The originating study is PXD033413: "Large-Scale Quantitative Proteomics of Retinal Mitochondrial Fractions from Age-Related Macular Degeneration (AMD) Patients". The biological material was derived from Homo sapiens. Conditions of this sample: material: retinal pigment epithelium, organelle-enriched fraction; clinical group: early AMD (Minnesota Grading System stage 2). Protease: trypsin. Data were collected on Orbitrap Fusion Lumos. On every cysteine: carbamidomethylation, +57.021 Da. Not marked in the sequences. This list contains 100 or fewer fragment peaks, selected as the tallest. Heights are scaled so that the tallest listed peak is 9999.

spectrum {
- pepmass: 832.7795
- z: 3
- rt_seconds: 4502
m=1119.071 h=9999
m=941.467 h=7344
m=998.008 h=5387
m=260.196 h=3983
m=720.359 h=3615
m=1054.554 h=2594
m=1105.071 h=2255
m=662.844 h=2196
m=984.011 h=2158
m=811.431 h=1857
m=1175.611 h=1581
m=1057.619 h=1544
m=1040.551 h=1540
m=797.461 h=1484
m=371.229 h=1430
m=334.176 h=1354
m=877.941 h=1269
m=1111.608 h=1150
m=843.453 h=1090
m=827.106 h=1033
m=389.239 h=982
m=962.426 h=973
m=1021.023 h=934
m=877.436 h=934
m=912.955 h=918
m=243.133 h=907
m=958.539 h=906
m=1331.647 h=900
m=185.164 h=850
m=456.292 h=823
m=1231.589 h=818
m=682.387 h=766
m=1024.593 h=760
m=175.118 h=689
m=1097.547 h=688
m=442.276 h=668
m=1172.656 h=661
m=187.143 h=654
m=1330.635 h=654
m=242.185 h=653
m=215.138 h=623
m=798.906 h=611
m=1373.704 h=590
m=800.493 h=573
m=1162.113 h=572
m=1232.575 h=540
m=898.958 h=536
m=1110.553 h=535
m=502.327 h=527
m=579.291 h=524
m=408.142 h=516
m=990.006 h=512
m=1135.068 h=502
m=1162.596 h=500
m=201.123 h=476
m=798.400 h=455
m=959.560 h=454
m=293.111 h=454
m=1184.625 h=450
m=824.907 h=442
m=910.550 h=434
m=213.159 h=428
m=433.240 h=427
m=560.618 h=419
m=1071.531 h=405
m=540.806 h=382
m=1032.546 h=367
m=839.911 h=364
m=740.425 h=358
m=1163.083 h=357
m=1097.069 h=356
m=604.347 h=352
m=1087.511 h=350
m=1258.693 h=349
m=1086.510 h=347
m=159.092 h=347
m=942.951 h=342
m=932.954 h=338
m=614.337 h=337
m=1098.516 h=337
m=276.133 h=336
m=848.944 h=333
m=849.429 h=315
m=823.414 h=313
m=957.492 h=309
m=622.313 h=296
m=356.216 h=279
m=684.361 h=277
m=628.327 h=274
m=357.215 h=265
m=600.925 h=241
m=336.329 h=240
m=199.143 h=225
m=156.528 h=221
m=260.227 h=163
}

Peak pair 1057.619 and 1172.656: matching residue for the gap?
Measured gap 115.037 versus residue mass 115.027: a match to aspartate (D).

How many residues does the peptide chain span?
A total of 23 residues.

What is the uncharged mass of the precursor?
Taking the proton mass 1.00728 off the m/z and then multiplying by 3 gives 2495.317 Da.

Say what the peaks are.
- 185.164: a2
- 213.159: b2
- 215.138: internal-EL-CO
- 242.185: y2-H2O
- 243.133: internal-EL
- 260.196: y2
- 356.216: internal-LLE
- 371.229: y3-H2O
- 389.239: y3
- 456.292: b4
- 502.327: y4
- 540.806: b9++
- 662.844: b11++
- 682.387: b6
- 720.359: b12++
- 798.400: b14++
- 798.906: b14++ isotope
- 800.493: y8
- 811.431: b7
- 827.106: prec-NH3+++
- 839.911: b15-H2O++
- 843.453: y16++
- 877.436: b16++
- 877.941: b16++ isotope
- 912.955: b17++
- 932.954: b18-NH3++
- 941.467: b18++
- 998.008: b19++
- 1021.023: y19++
- 1054.554: b20++
- 1057.619: y11
- 1110.553: b21-NH3++
- 1119.071: b21++
- 1172.656: y12
- 1175.611: b22++

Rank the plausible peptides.
IVSRPEELREDDVGTGAGLLEIK
Probability correct: 99%

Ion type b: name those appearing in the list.
b2, b4, b6, b7, b9, b11, b12, b14, b16, b17, b18, b19, b20, b21 and b22.

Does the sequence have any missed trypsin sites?
1 (after R9).

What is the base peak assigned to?
Ion b21++ is the peak at m/z 1119.071: the first 21 residues (IVSRPEELREDDVGTGAGLLE), charge 2+.

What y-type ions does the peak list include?
y2, y3, y4, y8, y11, y12, y16 and y19.